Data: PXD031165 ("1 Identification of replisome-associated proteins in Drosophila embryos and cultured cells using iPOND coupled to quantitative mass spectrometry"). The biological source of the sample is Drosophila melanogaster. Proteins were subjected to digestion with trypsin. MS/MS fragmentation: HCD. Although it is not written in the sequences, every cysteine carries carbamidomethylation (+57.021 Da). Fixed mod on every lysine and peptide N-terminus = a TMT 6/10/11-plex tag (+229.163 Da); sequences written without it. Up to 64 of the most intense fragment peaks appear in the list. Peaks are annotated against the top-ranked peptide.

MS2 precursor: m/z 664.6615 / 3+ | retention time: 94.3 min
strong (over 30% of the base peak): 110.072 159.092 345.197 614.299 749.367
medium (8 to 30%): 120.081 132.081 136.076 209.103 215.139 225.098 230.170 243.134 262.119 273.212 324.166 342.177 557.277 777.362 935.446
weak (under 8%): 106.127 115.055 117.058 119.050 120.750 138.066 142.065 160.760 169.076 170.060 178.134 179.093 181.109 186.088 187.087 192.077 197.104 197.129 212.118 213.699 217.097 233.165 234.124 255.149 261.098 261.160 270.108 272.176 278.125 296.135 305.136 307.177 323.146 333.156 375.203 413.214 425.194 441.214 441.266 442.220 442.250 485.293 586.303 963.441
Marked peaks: y3+ 342.177; y4+ 413.214; b1+ 345.197; b2+ 442.250; b3+ 557.277; b4+ 614.299; b5+ 777.362; b6+ 963.441; y3-H2O+ 324.166; a4+ 586.303; a5+ 749.367; a6+ 935.446; internal-AH-CO 181.109; internal-NA 186.088; internal-HS-CO 197.104; internal-AH 209.103; internal-IE-CO 215.139; internal-HS 225.098; internal-IF-CO 233.165; internal-FN-CO 234.124; internal-IE 243.134; internal-IF 261.160; internal-FN 262.119; internal-PDG 270.108; internal-AHS-H2O 278.125; internal-AHS 296.135; internal-NAH 323.146; internal-FNA 333.156; internal-IFN 375.203; immonium H 110.072; immonium F 120.081; immonium Y 136.076; immonium W 159.092; whole tag 230.170
Candidate: DPDGYWIEIFNAHSV
P(correct): 99%
Formula: C90[13C]4H131N20[15N]O27
Theoretical neutral mass: 1990.9628 Da
Mass error: -0.1 ppm
Backbone bonds with an ion: 8 of 14
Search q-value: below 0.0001
Taxon: Drosophila melanogaster
Measured neutral mass: 1990.963 Da